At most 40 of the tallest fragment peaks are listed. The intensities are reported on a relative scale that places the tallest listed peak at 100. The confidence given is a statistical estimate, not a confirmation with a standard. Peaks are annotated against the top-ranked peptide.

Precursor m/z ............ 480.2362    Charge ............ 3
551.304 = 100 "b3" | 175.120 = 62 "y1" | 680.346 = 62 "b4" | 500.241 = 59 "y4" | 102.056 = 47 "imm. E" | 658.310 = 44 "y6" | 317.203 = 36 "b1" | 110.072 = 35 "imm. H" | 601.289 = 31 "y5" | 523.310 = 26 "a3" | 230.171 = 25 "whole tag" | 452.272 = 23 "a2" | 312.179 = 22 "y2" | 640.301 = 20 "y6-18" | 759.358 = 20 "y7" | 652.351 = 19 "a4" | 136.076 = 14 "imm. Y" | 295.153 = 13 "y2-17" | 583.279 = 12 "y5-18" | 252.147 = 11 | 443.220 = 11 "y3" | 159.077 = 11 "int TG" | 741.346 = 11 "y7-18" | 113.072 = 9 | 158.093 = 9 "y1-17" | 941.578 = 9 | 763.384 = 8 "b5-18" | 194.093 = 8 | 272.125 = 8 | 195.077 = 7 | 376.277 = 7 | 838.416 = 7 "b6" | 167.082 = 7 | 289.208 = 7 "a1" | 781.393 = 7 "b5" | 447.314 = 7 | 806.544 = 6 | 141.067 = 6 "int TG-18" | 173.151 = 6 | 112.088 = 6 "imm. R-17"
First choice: [+229.1629]-SYAETGTGMHR (99%)
PTMs: a TMT 6/10/11-plex tag on the N-terminus
Chemical formula: C57[13C]4H96N17[15N]O20S
Bonds covered: 9 of 10
Observed mass: 1437.687 Da

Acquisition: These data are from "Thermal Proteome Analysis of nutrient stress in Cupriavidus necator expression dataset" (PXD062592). The sample analysed here came from Cupriavidus necator H16. The sample: strain: H16; material: cells. Proteolysis was carried out with trypsin. Which instrument? Q Exactive. Charge deconvolution was applied to those fragments whose charge was readable.